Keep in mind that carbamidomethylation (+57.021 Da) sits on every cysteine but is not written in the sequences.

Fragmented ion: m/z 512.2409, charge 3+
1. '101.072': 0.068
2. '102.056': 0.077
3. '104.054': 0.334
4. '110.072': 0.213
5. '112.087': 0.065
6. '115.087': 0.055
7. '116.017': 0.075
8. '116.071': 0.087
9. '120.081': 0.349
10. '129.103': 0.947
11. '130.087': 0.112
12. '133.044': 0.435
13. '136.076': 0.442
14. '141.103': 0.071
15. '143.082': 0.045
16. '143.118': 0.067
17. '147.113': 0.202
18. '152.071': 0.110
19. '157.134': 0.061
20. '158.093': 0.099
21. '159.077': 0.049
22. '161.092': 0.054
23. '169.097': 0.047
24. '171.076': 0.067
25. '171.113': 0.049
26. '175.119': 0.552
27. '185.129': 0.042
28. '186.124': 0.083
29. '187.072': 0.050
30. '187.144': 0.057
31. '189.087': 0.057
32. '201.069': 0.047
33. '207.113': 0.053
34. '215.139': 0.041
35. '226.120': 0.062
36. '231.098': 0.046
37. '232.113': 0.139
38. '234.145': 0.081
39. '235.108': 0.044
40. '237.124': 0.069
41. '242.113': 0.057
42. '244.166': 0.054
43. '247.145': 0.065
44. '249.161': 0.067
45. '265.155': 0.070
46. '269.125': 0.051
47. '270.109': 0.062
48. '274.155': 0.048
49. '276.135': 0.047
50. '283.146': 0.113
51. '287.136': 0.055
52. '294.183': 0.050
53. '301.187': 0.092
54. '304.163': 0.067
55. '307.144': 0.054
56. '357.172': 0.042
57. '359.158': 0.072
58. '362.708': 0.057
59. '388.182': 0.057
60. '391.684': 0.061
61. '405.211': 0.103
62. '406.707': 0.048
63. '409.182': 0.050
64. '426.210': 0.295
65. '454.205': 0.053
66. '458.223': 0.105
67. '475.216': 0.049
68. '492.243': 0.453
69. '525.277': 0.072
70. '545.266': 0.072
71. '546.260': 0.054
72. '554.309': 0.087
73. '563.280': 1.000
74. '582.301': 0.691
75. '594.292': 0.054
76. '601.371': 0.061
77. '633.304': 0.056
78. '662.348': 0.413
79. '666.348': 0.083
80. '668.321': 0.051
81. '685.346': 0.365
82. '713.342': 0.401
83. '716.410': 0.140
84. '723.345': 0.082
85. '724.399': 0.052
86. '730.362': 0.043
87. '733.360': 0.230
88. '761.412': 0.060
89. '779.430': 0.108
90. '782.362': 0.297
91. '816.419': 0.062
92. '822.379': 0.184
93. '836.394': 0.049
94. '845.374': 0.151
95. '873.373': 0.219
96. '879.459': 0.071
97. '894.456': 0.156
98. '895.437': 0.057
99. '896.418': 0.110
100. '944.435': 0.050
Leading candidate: RPGDVGMCVASTER
Match probability: 99%
Mods: only the fixed ones | Elemental formula: C60H103N21O22S2 | Calculated monoisotopic mass: 1533.7028 Da | Backbone bonds with an ion: 10 of 13 | From protein: Udp-glucose 4-epimerase (NCU05133, Q1K5A4) | Residues: 415-428 | Observed mass: 1533.701 Da | Order not shown by the fragments: R1-D4
Peak labels:
ion	m/z
y1	175.12
y2	304.16
y3	405.21
y4	492.24
y5	563.28
y6	662.35
y7	822.38
b4	426.21
b5	525.28
b6	582.30
b7	713.34
b7++	357.17
b8	873.37
y1-NH3	158.09
y2-NH3	287.14
y3-NH3	388.18
y4-NH3	475.22
y5-H2O	545.27
b4-NH3	409.18
a6	554.31
a7	685.35
a8	845.37
internal PGD	270.11
imm(E)	102.06
imm(M)	104.05
imm(R-NH3)	112.09
imm(C(cam))	133.04

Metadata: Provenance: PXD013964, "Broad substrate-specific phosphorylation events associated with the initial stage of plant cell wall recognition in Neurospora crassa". Sample origin: Neurospora crassa. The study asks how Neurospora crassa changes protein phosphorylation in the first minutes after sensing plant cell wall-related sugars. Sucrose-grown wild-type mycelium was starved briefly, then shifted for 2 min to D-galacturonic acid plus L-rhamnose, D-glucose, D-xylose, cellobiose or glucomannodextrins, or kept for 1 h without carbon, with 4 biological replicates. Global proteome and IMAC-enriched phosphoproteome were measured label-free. Conditions of this sample: strain: FGSC 2489; genotype: wild type; medium: Vogel's salts, pre-grown on 2% sucrose; treatment: D-xylose; dose: 2 mM; time: 2 minute. The proteins had been digested by trypsin. Measured on Q Exactive.